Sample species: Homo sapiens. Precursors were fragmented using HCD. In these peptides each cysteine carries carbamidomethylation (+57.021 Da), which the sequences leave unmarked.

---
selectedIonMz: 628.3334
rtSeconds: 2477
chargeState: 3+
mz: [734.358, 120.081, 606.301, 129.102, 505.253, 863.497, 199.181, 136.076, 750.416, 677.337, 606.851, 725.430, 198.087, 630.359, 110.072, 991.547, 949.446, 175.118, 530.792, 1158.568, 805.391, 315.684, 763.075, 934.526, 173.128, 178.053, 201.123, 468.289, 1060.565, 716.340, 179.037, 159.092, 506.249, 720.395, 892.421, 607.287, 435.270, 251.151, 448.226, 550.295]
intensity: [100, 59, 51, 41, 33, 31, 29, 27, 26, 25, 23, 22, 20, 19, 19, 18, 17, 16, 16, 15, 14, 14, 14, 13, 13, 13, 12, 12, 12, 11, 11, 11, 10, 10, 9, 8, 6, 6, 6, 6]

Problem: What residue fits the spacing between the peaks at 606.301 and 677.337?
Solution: That is a gap of 71.036, so it matches alanine (A) (residue mass 71.037).

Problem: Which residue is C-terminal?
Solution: R (arginine).

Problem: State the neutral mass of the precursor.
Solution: 1881.978 Da; that is (m/z − 1.00728) times 3.

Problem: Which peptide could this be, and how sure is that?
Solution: TVAHLLDLAGSAGATGSWR
Conf.: near certain

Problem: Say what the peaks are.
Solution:
* 110.07 = immonium H
* 159.09 = immonium W
* 173.13 = a2
* 175.12 = y1
* 201.12 = b2
* 251.15 = int HL
* 435.27 = int AHLL
* 448.23 = y3
* 505.25 = y4
* 530.79 = b11-H2O(2+)
* 606.30 = y5
* 677.34 = y6
* 716.34 = y7-H2O
* 734.36 = y7
* 750.42 = b7
* 805.39 = y8
* 863.50 = b8
* 892.42 = y9
* 934.53 = b9
* 949.45 = y10
* 991.55 = b10
* 1060.57 = b11-H2O

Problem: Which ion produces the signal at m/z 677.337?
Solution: The m/z 677.337 peak is y6, meaning the last 6 residues (ATGSWR), charge 1+.

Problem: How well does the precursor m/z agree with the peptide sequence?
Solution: The error is +4.6 ppm relative to the theoretical m/z of 628.3305.

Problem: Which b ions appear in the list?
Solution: b2, b7, b8, b9 and b10.

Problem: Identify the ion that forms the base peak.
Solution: m/z 734.358 is due to y7, that is, the last 7 residues (GATGSWR), charge 1+.